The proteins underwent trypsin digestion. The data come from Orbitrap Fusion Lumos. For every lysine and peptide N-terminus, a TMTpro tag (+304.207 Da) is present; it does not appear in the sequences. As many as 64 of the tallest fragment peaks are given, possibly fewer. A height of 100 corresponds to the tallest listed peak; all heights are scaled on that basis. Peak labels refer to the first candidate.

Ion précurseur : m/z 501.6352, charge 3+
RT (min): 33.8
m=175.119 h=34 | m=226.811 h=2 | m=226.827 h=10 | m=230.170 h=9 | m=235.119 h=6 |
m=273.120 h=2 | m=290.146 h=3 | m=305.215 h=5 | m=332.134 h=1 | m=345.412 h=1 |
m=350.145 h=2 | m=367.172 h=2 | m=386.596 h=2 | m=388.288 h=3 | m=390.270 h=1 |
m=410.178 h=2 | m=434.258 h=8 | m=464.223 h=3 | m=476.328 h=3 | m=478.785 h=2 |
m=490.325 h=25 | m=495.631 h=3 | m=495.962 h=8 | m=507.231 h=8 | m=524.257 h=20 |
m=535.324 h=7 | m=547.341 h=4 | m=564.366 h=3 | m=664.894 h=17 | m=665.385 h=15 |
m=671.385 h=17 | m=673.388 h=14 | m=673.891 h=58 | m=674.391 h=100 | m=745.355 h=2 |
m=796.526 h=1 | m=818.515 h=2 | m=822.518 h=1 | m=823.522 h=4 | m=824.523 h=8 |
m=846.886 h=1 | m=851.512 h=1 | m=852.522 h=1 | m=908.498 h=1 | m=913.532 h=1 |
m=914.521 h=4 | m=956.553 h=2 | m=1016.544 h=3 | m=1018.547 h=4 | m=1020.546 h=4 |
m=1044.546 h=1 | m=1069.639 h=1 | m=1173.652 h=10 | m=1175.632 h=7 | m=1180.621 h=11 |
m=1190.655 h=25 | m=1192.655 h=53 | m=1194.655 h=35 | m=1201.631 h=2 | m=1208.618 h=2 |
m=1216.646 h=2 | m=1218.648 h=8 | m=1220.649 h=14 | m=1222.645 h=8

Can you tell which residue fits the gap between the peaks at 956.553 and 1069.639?
The gap is 113.086, which matches leucine or isoleucine (L/I), residue mass 113.084.

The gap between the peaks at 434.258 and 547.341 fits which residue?
Observed 113.083, residue mass 113.084, matched to leucine or isoleucine (L/I).

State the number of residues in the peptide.
Residue count: 7.

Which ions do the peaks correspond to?
175.119 → y1 +R
290.146 → y2 +D
524.257 → y4 +PH
956.553 → y5 +K
478.785 → y5²⁺
1069.639 → y6 +L
535.324 → y6²⁺
434.258 → b1 +E
547.341 → b2 +L
490.325 → b3²⁺ +K
664.894 → b6²⁺ +PHD
273.120 → y2-NH3
410.178 → y3-NH3
507.231 → y4-NH3
495.631 → parent-H2O³⁺
495.962 → parent-NH3³⁺
350.145 → internal PHD
305.215 → whole tag

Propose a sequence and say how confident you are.
ELKPHDR, almost certain

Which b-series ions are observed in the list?
b1, b2, b3 and b6.

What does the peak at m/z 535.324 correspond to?
m/z 535.324: y6²⁺, the last 6 residues (LKPHDR), charge 2+.

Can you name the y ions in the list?
y1, y2, y4, y5 and y6.